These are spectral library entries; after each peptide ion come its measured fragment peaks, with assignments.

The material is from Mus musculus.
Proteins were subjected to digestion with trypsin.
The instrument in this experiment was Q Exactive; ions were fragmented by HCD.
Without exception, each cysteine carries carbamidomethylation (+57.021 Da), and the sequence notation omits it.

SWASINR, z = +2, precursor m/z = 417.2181
(60.045 7) a1+
(62.255 2)
(62.258 3)
(70.030 1)
(70.066 8)
(72.082 11)
(75.056 6)
(84.045 1)
(84.082 6)
(85.040 1)
(86.097 45) imm L/I
(87.056 3) imm N
(92.301 1)
(93.037 6)
(101.071 1)
(102.056 3)
(104.053 9)
(110.072 10)
(115.051 26)
(116.071 1)
(120.081 9)
(129.066 3)
(129.103 8)
(130.065 13)
(130.086 3)
(132.081 27)
(136.076 16)
(141.066 1)
(143.118 40)
(147.113 10)
(157.061 2)
(158.093 1) y1-NH3+
(159.079 1)
(159.092 12) imm W
(159.113 5)
(170.060 9)
(171.113 5)
(173.129 3) internal SI-CO
(175.119 16) y1+
(181.097 1)
(183.092 3)
(187.087 42)
(187.105 1)
(191.118 1)
(197.129 1)
(201.123 2) internal SI
(203.122 3)
(204.113 1)
(215.140 1)
(219.150 3)
(223.156 1)
(226.156 2)
(228.098 5)
(229.098 3)
(244.166 15)
(246.098 2)
(246.124 77) a2+
(246.150 1)
(249.160 1)
(251.150 3)
(254.150 1)
(255.110 1)
(256.109 1) b2-H2O+
(261.158 1)
(262.140 2)
(272.137 7) y2-NH3+
(272.164 1)
(274.119 45) b2+
(289.162 4) y2+
(306.157 3)
(324.169 6)
(345.156 3) b3+
(365.188 5) y6-NH3++
(402.247 5) y3+
(408.721 4)
(437.253 1)
(448.236 11)
(489.278 31) y4+
(521.282 2)
(525.282 1)
(541.289 4)
(542.303 5) y5-H2O+
(543.297 4)
(555.264 1)
(560.316 100) y5+
(587.329 1)
(632.312 1)
(645.320 2)
(652.301 1)
(758.402 3)
Posterior probability: 0.99

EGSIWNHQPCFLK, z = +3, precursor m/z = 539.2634
(115.087 3)
(115.306 3)
(120.081 36) imm F
(127.087 6)
(129.102 25) y1-H2O+
(130.065 6)
(130.086 24) y1-NH3+
(132.081 4)
(136.076 7)
(141.066 5)
(147.113 45) y1+
(155.082 10)
(155.118 5)
(159.080 3)
(159.092 37) imm W
(169.061 11) b2-H2O+
(169.134 25)
(170.061 5)
(173.055 6)
(173.129 31)
(175.120 6)
(180.836 4)
(181.803 5)
(183.112 5)
(183.150 20)
(187.072 6) b2+
(201.124 19)
(210.088 5)
(210.544 4)
(211.144 7)
(213.089 9)
(213.618 4)
(213.792 4)
(215.139 7)
(217.137 26)
(219.830 4)
(224.849 5)
(228.097 5)
(230.078 5)
(235.085 5)
(238.083 7)
(244.093 8)
(249.123 5)
(252.110 9)
(256.093 21) b3-H2O+
(260.197 30) y2+
(263.140 100)
(275.378 5)
(277.120 6)
(280.108 6)
(301.132 6)
(323.173 41)
(341.183 28)
(359.266 6)
(385.136 5)
(412.872 9)
(416.734 35)
(438.186 9) internal WNH
(443.753 6)
(447.717 7)
(464.235 19)
(465.237 21) y7++
(472.354 18)
(505.230 7)
(512.256 6)
(513.737 7)
(522.260 12) y8++
(529.788 7)
(531.978 7)
(555.258 20) b5-H2O+
(566.251 9) internal WNHQ
(567.267 5)
(597.775 7)
(603.391 26)
(606.789 33) y9-NH3++
(615.297 40) y9++
(618.808 21)
(622.322 24)
(664.353 59) y5+
(674.436 48)
(735.412 7)
(775.386 27) y6-NH3+
(792.413 8) y6+
(803.470 34)
(832.454 44)
(835.472 7)
(917.462 8)
(929.477 10) y7+
(1618.318 7)
Posterior probability: 0.99

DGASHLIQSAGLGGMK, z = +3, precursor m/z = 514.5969
(110.072 26) imm H
(120.081 25)
(129.102 21) y1-H2O+
(130.086 17) y1-NH3+
(131.082 6)
(136.076 12)
(143.118 91)
(145.061 6) a2+
(147.113 28) y1+
(159.080 5)
(159.092 40)
(171.113 27)
(171.150 4)
(173.056 20) b2+
(173.130 4)
(175.119 6)
(185.165 4)
(187.087 5)
(197.129 5)
(199.181 8)
(201.122 4)
(213.161 4)
(216.098 4) a3+
(217.139 4)
(225.098 4)
(242.150 5) internal AGL
(244.095 5) b3+
(251.150 12)
(255.150 5)
(256.766 4)
(262.140 13)
(272.176 18)
(278.154 6) y2+
(300.172 5)
(333.178 21)
(335.176 5) y3+
(338.184 12) internal SHL
(340.199 7)
(357.194 13)
(370.185 4)
(375.226 5)
(379.210 6)
(384.237 4)
(392.197 51) y4+
(413.167 5)
(423.274 4)
(440.189 5) a5+
(446.268 4)
(450.174 6) b5-H2O+
(468.186 18) b5+
(472.201 4)
(472.273 7)
(497.319 6)
(505.277 15) y5+
(509.590 12)
(521.244 4)
(531.267 5)
(537.253 13)
(539.245 7)
(553.277 6) a6+
(559.272 85)
(562.303 100) y6+
(563.257 15) b6-H2O+
(568.359 4)
(581.268 60) b6+
(632.733 4)
(633.345 30) y7+
(634.337 4)
(652.317 4)
(659.859 4)
(666.360 6) a7+
(672.353 24)
(683.328 5)
(684.330 12)
(685.320 8)
(691.345 7)
(694.352 43) b7+
(695.347 4)
(720.371 66) y8+
(721.363 23)
(765.391 5)
(781.406 6)
(785.377 13)
(786.370 23)
(800.312 17)
(802.428 21)
(813.413 4)
(822.414 13) b8+
(830.478 5)
(831.403 14) y9-NH3+
(839.407 4)
(848.439 7) y9+
(855.422 5)
(856.409 19)
(857.409 46)
(859.439 5)
(891.446 18) b9-H2O+
(912.464 5)
(913.409 5)
(1427.569 5)
Posterior probability: 0.99